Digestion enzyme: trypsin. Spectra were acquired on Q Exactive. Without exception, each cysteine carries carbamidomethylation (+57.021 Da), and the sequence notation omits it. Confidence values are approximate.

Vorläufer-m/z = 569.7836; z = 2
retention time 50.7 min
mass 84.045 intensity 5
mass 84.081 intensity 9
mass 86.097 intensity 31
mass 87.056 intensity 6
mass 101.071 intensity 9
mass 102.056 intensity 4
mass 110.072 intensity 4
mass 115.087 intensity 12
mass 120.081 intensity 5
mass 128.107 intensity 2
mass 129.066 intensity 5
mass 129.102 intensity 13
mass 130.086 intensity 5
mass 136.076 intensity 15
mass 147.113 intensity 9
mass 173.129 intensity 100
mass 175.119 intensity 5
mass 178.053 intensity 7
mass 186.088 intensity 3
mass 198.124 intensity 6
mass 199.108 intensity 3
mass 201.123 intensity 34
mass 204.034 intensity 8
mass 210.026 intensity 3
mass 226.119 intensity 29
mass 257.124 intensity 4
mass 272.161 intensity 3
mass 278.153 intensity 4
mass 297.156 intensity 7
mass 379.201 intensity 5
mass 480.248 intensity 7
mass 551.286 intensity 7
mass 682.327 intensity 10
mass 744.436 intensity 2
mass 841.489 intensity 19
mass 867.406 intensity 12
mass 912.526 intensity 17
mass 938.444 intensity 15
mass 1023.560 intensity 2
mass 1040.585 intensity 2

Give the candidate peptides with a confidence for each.
SLAGQMATTMK [very strong]

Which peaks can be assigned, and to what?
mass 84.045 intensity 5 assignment imm Q-NH3
mass 84.081 intensity 9 assignment imm K-NH3
mass 86.097 intensity 31 assignment imm L/I
mass 87.056 intensity 6 assignment none
mass 101.071 intensity 9 assignment imm Q
mass 102.056 intensity 4 assignment none
mass 110.072 intensity 4 assignment none
mass 115.087 intensity 12 assignment none
mass 120.081 intensity 5 assignment none
mass 128.107 intensity 2 assignment none
mass 129.066 intensity 5 assignment int. AG
mass 129.102 intensity 13 assignment y1-H2O
mass 130.086 intensity 5 assignment y1-NH3
mass 136.076 intensity 15 assignment none
mass 147.113 intensity 9 assignment y1
mass 173.129 intensity 100 assignment a2
mass 175.119 intensity 5 assignment none
mass 178.053 intensity 7 assignment none
mass 186.088 intensity 3 assignment int. GQ
mass 198.124 intensity 6 assignment none
mass 199.108 intensity 3 assignment none
mass 201.123 intensity 34 assignment b2
mass 204.034 intensity 8 assignment none
mass 210.026 intensity 3 assignment none
mass 226.119 intensity 29 assignment none
mass 257.124 intensity 4 assignment int. AGQ
mass 272.161 intensity 3 assignment b3
mass 278.153 intensity 4 assignment y2
mass 297.156 intensity 7 assignment none
mass 379.201 intensity 5 assignment y3
mass 480.248 intensity 7 assignment y4
mass 551.286 intensity 7 assignment y5
mass 682.327 intensity 10 assignment y6
mass 744.436 intensity 2 assignment none
mass 841.489 intensity 19 assignment none
mass 867.406 intensity 12 assignment y8
mass 912.526 intensity 17 assignment none
mass 938.444 intensity 15 assignment y9
mass 1023.560 intensity 2 assignment none
mass 1040.585 intensity 2 assignment none

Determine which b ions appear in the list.
b2 and b3.